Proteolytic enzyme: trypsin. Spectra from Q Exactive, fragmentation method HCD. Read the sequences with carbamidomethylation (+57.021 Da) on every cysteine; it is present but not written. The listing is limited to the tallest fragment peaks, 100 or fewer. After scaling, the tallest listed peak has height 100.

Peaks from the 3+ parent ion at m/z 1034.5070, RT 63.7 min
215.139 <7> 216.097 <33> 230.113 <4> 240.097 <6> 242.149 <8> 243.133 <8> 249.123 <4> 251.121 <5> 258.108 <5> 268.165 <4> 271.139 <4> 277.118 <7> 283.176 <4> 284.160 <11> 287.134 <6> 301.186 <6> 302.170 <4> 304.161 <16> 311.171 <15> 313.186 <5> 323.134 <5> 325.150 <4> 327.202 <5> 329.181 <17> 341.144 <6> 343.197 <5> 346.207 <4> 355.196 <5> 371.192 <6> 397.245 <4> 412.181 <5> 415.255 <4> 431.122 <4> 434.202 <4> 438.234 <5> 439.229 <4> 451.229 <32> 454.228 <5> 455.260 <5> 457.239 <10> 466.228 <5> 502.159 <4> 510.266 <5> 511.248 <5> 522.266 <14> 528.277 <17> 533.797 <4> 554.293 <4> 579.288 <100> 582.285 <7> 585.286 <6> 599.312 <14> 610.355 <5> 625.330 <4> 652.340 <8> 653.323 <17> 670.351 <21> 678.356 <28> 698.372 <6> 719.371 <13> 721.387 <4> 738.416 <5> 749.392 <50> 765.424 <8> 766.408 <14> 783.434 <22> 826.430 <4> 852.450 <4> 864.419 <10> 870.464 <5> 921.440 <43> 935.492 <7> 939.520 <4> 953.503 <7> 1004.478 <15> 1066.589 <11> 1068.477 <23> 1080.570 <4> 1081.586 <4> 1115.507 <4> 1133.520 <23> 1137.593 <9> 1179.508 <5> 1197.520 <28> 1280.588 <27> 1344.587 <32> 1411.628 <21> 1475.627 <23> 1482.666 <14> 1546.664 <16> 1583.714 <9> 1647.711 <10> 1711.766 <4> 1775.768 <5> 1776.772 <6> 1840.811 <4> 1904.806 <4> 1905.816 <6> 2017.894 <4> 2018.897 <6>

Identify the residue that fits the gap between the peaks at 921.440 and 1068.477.
Gap: 147.037 | Match: methionine (M) with oxidation | Residue mass: 147.035

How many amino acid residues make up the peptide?
The peptide has 29 residues.

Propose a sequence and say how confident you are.
NTLQAAALSTILEQTAMFEM(ox)GDAVGAFER, 0.99

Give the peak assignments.
215.139 (int. TL), 216.097 (b2), 230.113 (int. QT), 240.097 (int. EQ-H2O), 242.149 (int. LQ), 243.133 (int. LE), 249.123 (int. FE-CO), 258.108 (int. EQ), 271.139 (int. QAA), 277.118 (int. FE), 284.160 (int. LST-H2O), 287.134 (y2-NH3), 301.186 (a3), 302.170 (int. LST), 304.161 (y2), 311.171 (b3-H2O), 313.186 (int. LQA), 327.202 (int. AAAL), 329.181 (b3), 343.197 (int. TLQ), 371.192 (int. LEQ), 415.255 (int. LSTI), 434.202 (y3-NH3), 439.229 (b4-H2O), 451.229 (y3), 457.239 (b4), 510.266 (b5-H2O), 511.248 (b5-NH3), 522.266 (y4), 528.277 (b5), 579.288 (y5), 582.285 (b6-NH3), 599.312 (b6), 652.340 (b7-H2O), 653.323 (b7-NH3), 670.351 (b7), 678.356 (y6), 749.392 (y7), 765.424 (b8-H2O), 766.408 (b8-NH3), 783.434 (b8), 852.450 (b9-H2O), 864.419 (y8), 870.464 (b9), 921.440 (y9), 953.503 (b10-H2O), 1004.478 (y10-CH4SO), 1066.589 (b11-H2O), 1068.477 (y10), 1133.520 (y11-CH4SO), 1179.508 (y11-H2O), 1197.520 (y11), 1280.588 (y12-CH4SO), 1344.587 (y12), 1411.628 (y13-CH4SO), 1475.627 (y13), 1482.666 (y14-CH4SO), 1546.664 (y14), 1583.714 (y15-CH4SO), 1647.711 (y15), 1711.766 (y16-CH4SO), 1775.768 (y16), 1776.772 (y16 iso1), 1840.811 (y17-CH4SO), 1904.806 (y17), 1905.816 (y17 iso1), 2017.894 (y18), 2018.897 (y18 iso1)

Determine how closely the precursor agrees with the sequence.
The expected m/z is 1034.5021, making the error +4.7 ppm.

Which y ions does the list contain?
y2, y3, y4, y5, y6, y7, y8, y9, y10, y11, y12, y13, y14, y15, y16, y17 and y18.

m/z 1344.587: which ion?
The identity of the m/z 1344.587 peak is y12: the last 12 residues (FEMGDAVGAFER), charge 1+.

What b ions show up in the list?
b2, b3, b4, b5, b6, b7, b8 and b9.